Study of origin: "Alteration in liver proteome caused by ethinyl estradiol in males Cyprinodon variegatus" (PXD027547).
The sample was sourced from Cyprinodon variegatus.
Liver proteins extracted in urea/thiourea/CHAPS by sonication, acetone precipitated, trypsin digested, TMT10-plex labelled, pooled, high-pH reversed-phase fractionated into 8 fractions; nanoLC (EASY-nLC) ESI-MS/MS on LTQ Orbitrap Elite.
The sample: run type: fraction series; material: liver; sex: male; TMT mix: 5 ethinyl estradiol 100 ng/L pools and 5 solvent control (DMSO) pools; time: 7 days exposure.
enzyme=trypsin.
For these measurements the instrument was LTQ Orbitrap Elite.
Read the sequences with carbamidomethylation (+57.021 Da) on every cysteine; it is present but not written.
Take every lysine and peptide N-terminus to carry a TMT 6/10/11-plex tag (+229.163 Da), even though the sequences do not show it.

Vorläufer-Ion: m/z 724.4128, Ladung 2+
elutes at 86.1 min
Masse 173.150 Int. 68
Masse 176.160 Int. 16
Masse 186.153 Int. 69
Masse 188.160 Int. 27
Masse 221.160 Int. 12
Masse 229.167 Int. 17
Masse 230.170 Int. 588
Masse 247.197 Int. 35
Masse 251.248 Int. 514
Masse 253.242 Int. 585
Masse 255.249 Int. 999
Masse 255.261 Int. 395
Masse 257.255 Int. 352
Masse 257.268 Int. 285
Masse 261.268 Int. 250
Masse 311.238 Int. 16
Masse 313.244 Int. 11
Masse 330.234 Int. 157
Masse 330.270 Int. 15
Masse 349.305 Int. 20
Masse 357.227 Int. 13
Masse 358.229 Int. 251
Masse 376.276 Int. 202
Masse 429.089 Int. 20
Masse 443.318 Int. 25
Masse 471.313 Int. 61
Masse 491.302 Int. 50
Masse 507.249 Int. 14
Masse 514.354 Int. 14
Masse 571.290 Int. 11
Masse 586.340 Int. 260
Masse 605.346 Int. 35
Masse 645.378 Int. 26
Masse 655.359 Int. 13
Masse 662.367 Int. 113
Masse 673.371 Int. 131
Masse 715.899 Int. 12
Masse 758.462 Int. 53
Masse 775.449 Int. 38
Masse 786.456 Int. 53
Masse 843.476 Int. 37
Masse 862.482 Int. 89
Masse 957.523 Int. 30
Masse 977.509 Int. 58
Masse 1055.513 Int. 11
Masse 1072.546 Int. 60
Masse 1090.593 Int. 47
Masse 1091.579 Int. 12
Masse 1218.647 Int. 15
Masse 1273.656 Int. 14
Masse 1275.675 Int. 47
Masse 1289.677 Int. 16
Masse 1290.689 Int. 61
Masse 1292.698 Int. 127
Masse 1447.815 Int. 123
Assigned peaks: y1 +K = 376.28, y2 +D = 491.30, y3 +N = 605.35, y4 +G = 662.37, y5 +L = 775.45, y6 +S = 862.48, y7 +D = 977.51, y8 +L = 1090.59, b1 +Q = 358.23, b2 +L = 471.31, b3 +D = 586.34, b4 +S = 673.37, b5 +L = 786.46, b6 +G = 843.48, b7 +N = 957.52, b8 +D = 1072.55, b4-H2O = 655.36, b8-NH3 = 1055.51, a1 = 330.23, a2 = 443.32, a4 = 645.38, a5 = 758.46, parent-NH3++ = 715.90, parent = 1447.82, tag ion = 230.17
Putative peptide: QLDSLGNDK 0.99
Modified residues: only the fixed ones
Precursor error: +1.8 ppm
Bond coverage: 8 of 8
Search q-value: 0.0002
Observed mass: 1446.811 Da